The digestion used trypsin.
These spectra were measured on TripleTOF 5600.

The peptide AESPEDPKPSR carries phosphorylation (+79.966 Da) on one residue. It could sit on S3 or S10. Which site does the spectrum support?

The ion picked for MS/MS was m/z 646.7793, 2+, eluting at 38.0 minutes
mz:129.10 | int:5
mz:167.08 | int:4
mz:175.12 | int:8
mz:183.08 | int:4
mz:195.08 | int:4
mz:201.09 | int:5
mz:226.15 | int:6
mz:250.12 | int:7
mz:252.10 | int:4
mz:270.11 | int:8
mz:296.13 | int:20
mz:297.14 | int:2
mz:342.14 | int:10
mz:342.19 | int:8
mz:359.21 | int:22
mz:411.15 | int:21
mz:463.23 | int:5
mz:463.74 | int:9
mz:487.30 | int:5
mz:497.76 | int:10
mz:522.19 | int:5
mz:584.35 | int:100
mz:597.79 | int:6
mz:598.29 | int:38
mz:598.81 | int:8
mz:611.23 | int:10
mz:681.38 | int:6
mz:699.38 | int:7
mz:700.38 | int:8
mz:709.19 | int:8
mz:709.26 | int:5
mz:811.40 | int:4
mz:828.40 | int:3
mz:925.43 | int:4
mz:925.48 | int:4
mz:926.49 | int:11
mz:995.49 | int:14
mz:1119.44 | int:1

y3 at 359.21, y5 at 584.35 and y6 at 699.38: consistent with S3, not with S10. Modification site S3, peptide AES(ph)PEDPKPSR.

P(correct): 99%
Peak assignments:
  175.12 y1
  359.21 y3
  487.30 y4
  584.35 y5
  699.38 y6
  925.48 y8
  463.23 y8++
  201.09 b2
  681.38 y6-H2O
  811.40 y7-NH3
  497.76 y9-H3PO4++
  183.08 b2-H2O
  270.11 b3-H3PO4
  611.23 b6-H3PO4
  597.79 precursor-H3PO4++
  226.15 int(PK)